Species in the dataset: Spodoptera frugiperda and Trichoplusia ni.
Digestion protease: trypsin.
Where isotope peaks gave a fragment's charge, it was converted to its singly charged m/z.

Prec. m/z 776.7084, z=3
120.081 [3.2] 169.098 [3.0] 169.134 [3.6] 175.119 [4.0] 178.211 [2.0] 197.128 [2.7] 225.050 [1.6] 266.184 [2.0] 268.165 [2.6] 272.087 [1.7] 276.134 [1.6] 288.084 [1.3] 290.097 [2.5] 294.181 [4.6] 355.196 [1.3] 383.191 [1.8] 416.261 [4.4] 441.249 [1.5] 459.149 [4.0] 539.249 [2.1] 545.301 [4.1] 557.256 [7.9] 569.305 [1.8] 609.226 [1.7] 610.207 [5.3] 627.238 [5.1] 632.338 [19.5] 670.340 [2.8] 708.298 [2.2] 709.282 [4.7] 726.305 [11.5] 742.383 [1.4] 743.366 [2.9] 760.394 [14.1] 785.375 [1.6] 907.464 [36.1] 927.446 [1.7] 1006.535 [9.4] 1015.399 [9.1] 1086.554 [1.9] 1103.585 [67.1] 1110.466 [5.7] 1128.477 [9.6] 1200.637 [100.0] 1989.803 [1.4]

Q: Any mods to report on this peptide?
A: No modification to report.

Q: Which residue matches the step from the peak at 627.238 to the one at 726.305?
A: Spacing 99.067 -> valine (V), residue mass 99.068.

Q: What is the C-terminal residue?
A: Arginine [R].

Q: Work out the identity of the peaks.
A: y1 = 175.12, y4 = 416.26, y5 = 545.30, y6 = 632.34, y7 = 760.39, y8 = 907.46, y9 = 1006.54, y10 = 1103.59, y11 = 1200.64, b3 = 288.08, b5 = 459.15, b7 = 627.24, b8 = 726.31, b11 = 1015.40, b12 = 1128.48, y7-H2O = 742.38, y7-NH3 = 743.37, y10-NH3 = 1086.55, b7-H2O = 609.23, b7-NH3 = 610.21, b8-H2O = 708.30, b8-NH3 = 709.28, b12-H2O = 1110.47, internal PA = 169.10, internal PV-CO = 169.13, internal PV = 197.13, internal PAV = 268.17, internal SSD-H2O = 272.09, internal FQ = 276.13, internal SSD = 290.10, internal PPV = 294.18, internal PAVS = 355.20, internal PPVF = 441.25, internal PAVSSD = 557.26, internal PPVFQ = 569.31, immonium F = 120.08

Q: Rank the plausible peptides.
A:
- DGDGNPAVSSDLPPVFQSEAAVR, 0.99